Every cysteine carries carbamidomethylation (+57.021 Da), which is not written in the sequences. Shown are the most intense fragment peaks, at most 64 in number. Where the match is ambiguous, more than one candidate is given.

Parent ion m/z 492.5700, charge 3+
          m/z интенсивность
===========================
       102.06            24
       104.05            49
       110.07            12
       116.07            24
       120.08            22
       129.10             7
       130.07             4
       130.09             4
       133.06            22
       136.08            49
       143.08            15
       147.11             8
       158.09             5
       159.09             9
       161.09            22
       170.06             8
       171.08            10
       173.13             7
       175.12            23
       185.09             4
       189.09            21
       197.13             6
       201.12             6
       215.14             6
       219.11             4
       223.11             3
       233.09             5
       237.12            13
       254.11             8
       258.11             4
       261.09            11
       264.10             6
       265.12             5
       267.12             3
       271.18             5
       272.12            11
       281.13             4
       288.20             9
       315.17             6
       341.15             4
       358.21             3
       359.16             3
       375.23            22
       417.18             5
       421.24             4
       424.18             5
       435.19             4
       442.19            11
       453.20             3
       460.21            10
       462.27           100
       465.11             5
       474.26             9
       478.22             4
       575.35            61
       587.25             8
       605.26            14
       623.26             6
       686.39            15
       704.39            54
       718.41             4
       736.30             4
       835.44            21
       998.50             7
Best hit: SMSTAYMELSSLR
Confidence: fairly high
PTMs: none
Molecular formula: C61H102N16O22S2
Precursor error: +5.8 ppm
Bonds covered: 8 of 12
Protein: Immunoglobulin heavy variable 1-45 (IGHV1-45, A0A0A0MS14)
Taxon: Homo sapiens
Order not fixed by the main ion series: S1-A5
Marked peaks: [(462.27, "y4"), (575.35, "y5"), (704.39, "y6"), (136.08, "imm Y"), (104.05, "imm M"), (102.06, "imm E"), (175.12, "y1"), (375.23, "y3"), (161.09, "internal-ST-CO"), (189.09, "internal-ST"), (835.44, "y7"), (686.39, "y6-H2O"), (261.09, "internal-ME"), (171.08, "internal-ST-H2O"), (288.20, "y2"), (173.13, "internal-LS-CO"), (998.50, "y8"), (201.12, "internal-LS"), (271.18, "y2-NH3"), (233.09, "internal-ME-CO"), (158.09, "y1-NH3"), (358.21, "y3-NH3")]

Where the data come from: The sample was taken from Homo sapiens. Recorded for this sample: material: serum antibodies; extract: desmoglein affinity-purified (bound) fraction; method: LC-MS/MS, Q Exactive Plus. The proteins had been digested by trypsin. How were the ions fragmented? By HCD.